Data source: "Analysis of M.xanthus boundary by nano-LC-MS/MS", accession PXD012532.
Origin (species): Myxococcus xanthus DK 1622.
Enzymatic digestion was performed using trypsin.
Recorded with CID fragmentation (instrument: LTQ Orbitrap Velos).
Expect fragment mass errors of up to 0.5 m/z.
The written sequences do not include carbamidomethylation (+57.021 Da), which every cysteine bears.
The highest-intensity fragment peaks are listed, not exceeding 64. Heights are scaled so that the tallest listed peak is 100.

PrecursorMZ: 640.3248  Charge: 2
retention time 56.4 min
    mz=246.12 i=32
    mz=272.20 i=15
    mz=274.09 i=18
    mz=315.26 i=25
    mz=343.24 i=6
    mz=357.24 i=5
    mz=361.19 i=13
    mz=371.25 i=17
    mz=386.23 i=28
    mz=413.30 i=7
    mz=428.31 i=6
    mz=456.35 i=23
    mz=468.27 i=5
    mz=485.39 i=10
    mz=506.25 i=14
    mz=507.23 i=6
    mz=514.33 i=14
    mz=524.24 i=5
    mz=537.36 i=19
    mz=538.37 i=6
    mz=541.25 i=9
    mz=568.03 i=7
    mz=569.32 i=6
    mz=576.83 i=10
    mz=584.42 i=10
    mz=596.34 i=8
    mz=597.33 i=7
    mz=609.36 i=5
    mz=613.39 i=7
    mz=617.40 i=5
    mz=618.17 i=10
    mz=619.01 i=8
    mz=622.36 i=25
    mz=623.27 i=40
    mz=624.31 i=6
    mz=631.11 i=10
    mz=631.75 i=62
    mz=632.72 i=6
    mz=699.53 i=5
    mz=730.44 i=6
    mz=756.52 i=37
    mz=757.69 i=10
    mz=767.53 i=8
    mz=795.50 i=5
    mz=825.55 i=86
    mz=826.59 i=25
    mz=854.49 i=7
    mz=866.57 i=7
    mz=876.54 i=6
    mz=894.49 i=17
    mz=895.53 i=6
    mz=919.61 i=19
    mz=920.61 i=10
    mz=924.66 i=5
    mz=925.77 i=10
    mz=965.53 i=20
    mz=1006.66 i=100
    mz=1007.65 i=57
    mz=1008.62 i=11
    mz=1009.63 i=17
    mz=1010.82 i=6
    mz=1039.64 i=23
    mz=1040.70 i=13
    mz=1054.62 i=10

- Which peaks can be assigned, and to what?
  315.26	y3
386.23	y4
485.39	y5
584.42	y6
699.53	y7
756.52	y8
919.61	y9
1006.66	y10
274.09	b2
361.19	b3
524.24	b4
795.50	b7
894.49	b8
965.53	b9
468.27	y5-NH3
343.24	b3-H2O
506.25	b4-H2O
876.54	b8-H2O
246.12	a2
866.57	a8
631.75	p-H2O(2+)
757.69	y8 M+1
895.53	b8 M+1
920.61	y9 M+1
1007.65	y10 M+1

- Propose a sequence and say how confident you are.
  CISYGDVVAPAK
Match confidence: 0.99

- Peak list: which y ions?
  y3, y4, y5, y6, y7, y8, y9 and y10.

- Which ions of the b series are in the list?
  b2, b3, b4, b7, b8 and b9.

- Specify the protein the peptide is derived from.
  Large ribosomal subunit protein uL10 (rplJ, Q1D7U5), residues 81 to 92.